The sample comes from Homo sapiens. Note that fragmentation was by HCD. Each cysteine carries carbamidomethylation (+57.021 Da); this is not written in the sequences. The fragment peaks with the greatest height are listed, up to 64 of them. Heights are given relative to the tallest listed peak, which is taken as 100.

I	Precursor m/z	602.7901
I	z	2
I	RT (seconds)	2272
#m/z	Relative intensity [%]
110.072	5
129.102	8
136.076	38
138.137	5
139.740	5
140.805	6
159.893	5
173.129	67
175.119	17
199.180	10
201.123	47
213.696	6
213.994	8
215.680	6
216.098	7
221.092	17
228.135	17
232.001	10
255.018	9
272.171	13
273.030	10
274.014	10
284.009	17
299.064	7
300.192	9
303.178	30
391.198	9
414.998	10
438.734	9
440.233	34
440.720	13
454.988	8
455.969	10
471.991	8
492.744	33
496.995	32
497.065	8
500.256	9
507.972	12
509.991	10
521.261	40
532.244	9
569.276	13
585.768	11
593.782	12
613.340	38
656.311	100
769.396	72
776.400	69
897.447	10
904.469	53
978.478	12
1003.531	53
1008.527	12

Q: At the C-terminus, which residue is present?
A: It is arginine (R).

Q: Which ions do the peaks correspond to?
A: 110.072 (Imm-H); 136.076 (Imm-Y); 173.129 (LS-CO internal); 175.119 (y1); 201.123 (LS internal); 216.098 (SQ internal); 221.092 (b2); 303.178 (y2); 440.233 (y3); 440.720 (y7-NH3(2+)); 492.744 (y8(2+)); 521.261 (y9(2+)); 532.244 (b5-NH3); 569.276 (y4); 593.782 (prec-H2O(2+)); 656.311 (y5); 769.396 (y6); 897.447 (y7)

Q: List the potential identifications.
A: YGSQLSEHQR
Chance of being right: 99%
Alternative assignments: -

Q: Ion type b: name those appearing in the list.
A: b2.